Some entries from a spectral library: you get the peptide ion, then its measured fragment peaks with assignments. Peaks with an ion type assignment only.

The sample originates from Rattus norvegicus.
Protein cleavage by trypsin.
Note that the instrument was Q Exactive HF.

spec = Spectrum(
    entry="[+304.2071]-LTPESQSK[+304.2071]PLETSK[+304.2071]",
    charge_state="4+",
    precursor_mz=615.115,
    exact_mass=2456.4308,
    mass_to_charge=[183.149,198.087,199.108,211.144,216.098,227.103,243.134,296.124,305.214,314.135,340.187,418.299,441.234,442.193,451.320,491.349,501.336,519.346,538.352,588.404,598.388,621.389,630.390,639.400,648.400,727.431,730.478,735.433,745.442,750.430,768.443,772.490,814.463,832.474,863.516,881.527,943.514,960.574,961.529,978.579,1029.553,1047.566,1392.874,1410.882,1451.872,1461.853,1479.867,1497.915,1607.953,1625.973,1690.004,1713.004,1819.045],
    rel=[24,3,6,14,6,12,2,5,30,4,9,26,3,2,23,4,16,100,32,2,5,2,6,41,2,2,2,4,47,10,34,2,11,15,3,10,5,8,5,59,4,5,1,9,24,18,61,13,4,2,2,4,2],
    ion=["int. PL-CO","int. SQ-H2O","int. TP","int. PL","int. SQ","int. PE","int. LE","int. PES-H2O","whole tag","int. PES","int. PLE","b1","int. PLET","int. PESQ","y1","a2","b2-H2O","b2","y2","a3","b3-H2O","y3-H2O","int. QSK[+304.2071]-H2O","y3","int. QSK[+304.2071]","b4-H2O","int. SK[+304.2071]PL","int. SQSK[+304.2071]","b4","y4-H2O","y4","int. K[+304.2071]PLE","b5-H2O","b5","y5-H2O","y5","b6-NH3","y6-H2O","int. PESQSK[+304.2071]","y6","b7-H2O","b7","y7-H2O","y7","a8","b8-H2O","b8","y8","y9-H2O","y9","b10","y10","b11"]
)
Certainty: 99%

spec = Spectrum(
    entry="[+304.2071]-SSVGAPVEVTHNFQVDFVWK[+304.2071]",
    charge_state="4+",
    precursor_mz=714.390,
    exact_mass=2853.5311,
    mass_to_charge=[110.071,120.081,159.092,169.134,197.128,235.108,252.109,263.103,305.215,326.171,392.247,451.320,479.278,550.353,578.347,620.373,635.368,637.400,678.411,706.406,736.468,803.458,883.537,902.528,977.504,998.564,1031.570,1130.639,1213.674,1231.686,1340.749,1350.734,1368.747,1454.792,1482.788,1601.860,1629.856,1729.918,1740.890,1757.914,1828.990,1838.963,1856.983,1954.986,1972.010,2091.084,2101.058,2119.078,2190.154,2218.150],
    rel=[11,57,26,5,3,4,2,2,6,5,4,56,4,2,7,23,20,97,5,53,13,8,2,6,2,2,12,11,3,11,2,5,8,4,36,7,34,10,4,47,4,3,15,13,100,13,2,16,2,3],
    ion=["imm(H)","imm(F)","imm(W)","int. PV-CO","int. PV","int. DF-CO","int. HN","int. DF","whole tag","int. PVE","b1","y1","b2","a3","b3","y2-NH3","b4","y2","a5","b5","y3","b6","y4","b7","b16-H2O^2+","y5","b8","b9","b10-H2O","b10","a11","b11-H2O","b11","a12","b12","a13","b13","a14","b14-NH3","b14","a15","b15-H2O","b15","b16-NH3","b16","a17","b17-H2O","b17","a18","b18"]
)
Certainty: 99%

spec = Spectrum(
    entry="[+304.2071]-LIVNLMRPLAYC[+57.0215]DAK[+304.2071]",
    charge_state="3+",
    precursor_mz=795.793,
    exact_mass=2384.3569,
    mass_to_charge=[305.215,390.304,418.299,451.320,522.357,531.383,630.451,637.385,744.494,797.414,857.578,960.476,984.532,985.043,988.613,1031.514,1144.720,1241.652,1425.895,1588.962,1755.924,1854.988,1864.014,1935.055,2385.365],
    rel=[6,4,13,8,11,8,5,2,6,4,4,3,3,4,2,3,6,9,3,2,4,6,17,3,100],
    ion=["whole tag","a1","b1","y1","y2","b2","b3","y3","b4","y4","b5","y5","y14^2+","y14^2+ isotope","b6","y6","b7","y8","b10","b11","y12","y13","b13","b14","prec"]
)
Certainty: 99%

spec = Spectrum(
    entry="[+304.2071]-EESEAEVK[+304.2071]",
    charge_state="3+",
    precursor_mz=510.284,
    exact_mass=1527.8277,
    mass_to_charge=[173.092,199.071,201.087,217.082,305.214,406.262,434.257,451.320,535.305,550.388,563.300,622.337,632.321,650.332,661.420,679.431,750.467,751.379,761.364,779.374,822.417,832.398,850.411,951.460,961.443,979.454,1528.831],
    rel=[6,8,13,4,11,2,16,100,4,51,28,4,29,27,7,14,6,14,15,77,5,3,39,5,2,27,2],
    ion=["int. EA-CO","int. ES-H2O","int. EA","int. ES","whole tag","a1","b1","y1","a2","y2","b2","a3","b3-H2O","b3","y3-H2O","y3","y4","a4","b4-H2O","b4","a5","b5-H2O","b5","a6","b6-H2O","b6","prec"]
)
Certainty: 99%

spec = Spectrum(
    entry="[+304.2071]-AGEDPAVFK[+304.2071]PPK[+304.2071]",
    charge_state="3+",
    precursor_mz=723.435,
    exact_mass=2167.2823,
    mass_to_charge=[120.081,305.214,348.256,376.252,433.273,451.320,534.320,548.373,562.316,627.415,645.426,677.343,679.447,774.396,817.438,845.432,847.536,916.506,944.502,1077.728,1091.571,1224.796,1323.865,1491.955,1495.877,1523.872,1793.043,2168.291],
    rel=[3,21,4,10,2,29,2,22,7,2,100,66,2,4,6,19,20,4,17,13,13,12,5,25,11,46,2,43],
    ion=["imm(F)","whole tag","a1","b1","b2","y1","a3","y2","b3","y3-H2O","y3","b4","int. VFK[+304.2071]","b5","a6","b6","int. PAVFK[+304.2071]","a7","b7","y4","b8","y5","y6","y8","a9","b9","y11","prec"]
)
Certainty: 99%